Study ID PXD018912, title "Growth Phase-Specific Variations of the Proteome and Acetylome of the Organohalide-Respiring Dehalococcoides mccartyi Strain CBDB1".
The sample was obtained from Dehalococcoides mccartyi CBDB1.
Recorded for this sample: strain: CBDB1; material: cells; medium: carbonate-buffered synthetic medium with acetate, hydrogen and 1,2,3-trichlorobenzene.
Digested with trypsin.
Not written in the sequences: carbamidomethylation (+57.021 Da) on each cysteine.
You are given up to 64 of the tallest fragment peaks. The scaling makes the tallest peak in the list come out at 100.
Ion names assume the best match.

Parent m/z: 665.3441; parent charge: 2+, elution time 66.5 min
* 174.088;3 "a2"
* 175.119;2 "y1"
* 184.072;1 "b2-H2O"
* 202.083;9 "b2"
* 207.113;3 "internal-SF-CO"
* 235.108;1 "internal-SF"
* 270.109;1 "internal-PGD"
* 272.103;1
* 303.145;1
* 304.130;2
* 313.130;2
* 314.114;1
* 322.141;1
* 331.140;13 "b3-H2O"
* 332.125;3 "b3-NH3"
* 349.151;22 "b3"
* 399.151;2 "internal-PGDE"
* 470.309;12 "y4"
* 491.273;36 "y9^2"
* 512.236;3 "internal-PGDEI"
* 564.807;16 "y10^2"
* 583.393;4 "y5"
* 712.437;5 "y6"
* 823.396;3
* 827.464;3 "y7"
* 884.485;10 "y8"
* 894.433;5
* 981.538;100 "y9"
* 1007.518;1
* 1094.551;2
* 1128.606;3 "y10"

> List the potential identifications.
{"NSFPGDEIPVVR": "99%"}

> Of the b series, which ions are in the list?
b2 and b3.

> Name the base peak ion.
mz=981.538; ion=y9; description=the last 9 residues (PGDEIPVVR), charge 1+

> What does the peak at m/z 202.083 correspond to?
It is b2 at m/z 202.083: the first 2 residues (NS), charge 1+.

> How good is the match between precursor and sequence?
Calculation gives m/z 665.3435, hence an error of +0.9 ppm.